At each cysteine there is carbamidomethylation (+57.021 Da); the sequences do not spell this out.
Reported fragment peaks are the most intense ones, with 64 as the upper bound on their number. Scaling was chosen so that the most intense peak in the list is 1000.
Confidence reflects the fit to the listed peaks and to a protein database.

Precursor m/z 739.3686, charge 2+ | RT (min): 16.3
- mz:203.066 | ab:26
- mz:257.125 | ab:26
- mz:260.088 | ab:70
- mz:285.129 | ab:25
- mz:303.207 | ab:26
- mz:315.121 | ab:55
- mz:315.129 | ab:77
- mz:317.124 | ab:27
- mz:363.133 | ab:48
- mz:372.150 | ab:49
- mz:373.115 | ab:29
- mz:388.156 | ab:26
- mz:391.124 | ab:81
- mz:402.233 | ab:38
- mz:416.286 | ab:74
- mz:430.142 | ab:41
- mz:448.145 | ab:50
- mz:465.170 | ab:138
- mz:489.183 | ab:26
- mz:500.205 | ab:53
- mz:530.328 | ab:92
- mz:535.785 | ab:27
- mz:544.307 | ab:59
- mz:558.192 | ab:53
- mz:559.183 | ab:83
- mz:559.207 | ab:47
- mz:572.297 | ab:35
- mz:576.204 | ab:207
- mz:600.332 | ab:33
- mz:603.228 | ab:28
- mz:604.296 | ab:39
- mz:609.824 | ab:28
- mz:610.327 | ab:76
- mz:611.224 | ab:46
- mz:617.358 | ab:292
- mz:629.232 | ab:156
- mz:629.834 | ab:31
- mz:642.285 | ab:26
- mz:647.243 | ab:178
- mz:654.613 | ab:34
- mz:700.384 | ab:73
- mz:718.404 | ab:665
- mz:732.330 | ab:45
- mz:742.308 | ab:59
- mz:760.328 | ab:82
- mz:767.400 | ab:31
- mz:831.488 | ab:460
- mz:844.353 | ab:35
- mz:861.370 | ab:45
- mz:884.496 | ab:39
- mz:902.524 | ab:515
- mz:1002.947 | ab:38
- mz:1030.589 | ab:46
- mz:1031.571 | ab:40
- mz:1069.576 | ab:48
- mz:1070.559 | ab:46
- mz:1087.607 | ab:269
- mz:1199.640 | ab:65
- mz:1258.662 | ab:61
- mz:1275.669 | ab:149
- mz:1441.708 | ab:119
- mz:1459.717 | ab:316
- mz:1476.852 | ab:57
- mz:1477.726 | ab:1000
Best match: SN(+0.98)GMGQALTSNLGVK
Confidence: 95%
Molecular formula: C60H104N18O23S | Precursor error: -1.1 ppm | Intensity explained: 75% | Backbone bonds with an ion: 11 of 14 | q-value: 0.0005 | Protein: Catalase (Amuc_2070, B2UPA8) | Organism: Akkermansia muciniphila | Precursor neutral mass: 1476.723 Da | Order not shown by the fragments: S1-N2, G13-K15
Assignments:
| m/z | ion |
|---|---|
| 303.21 | y3 |
| 416.29 | y4 |
| 530.33 | y5 |
| 617.36 | y6 |
| 718.40 | y7 |
| 831.49 | y8 |
| 902.52 | y9 |
| 1030.59 | y10 |
| 1087.61 | y11 |
| 544.31 | y11++ |
| 609.82 | y12++ |
| 1275.67 | y13 |
| 203.07 | b2 |
| 260.09 | b3 |
| 391.12 | b4 |
| 448.15 | b5 |
| 576.20 | b6 |
| 647.24 | b7 |
| 760.33 | b8 |
| 861.37 | b9 |
| 600.33 | y6-NH3 |
| 535.79 | y11-NH3++ |
| 1258.66 | y13-NH3 |
| 629.83 | y13-NH3++ |
| 373.12 | b4-H2O |
| 430.14 | b5-H2O |
| 558.19 | b6-H2O |
| 559.18 | b6-NH3 |
| 629.23 | b7-H2O |
| 742.31 | b8-H2O |
| 844.35 | b9-NH3 |
| 363.13 | a4 |
| 732.33 | a8 |
| 1477.73 | parent |
| 257.13 | int. GQA |
| 317.12 | int. MGQ |

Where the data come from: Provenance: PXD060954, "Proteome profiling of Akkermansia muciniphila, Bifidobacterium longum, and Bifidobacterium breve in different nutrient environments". Sampled organism(s): Akkermansia muciniphila ATCC BAA-835. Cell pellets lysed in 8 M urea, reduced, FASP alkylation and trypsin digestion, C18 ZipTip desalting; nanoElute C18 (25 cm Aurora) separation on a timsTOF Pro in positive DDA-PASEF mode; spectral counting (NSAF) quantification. Proteins were subjected to digestion with trypsin. Measured on timsTOF Pro.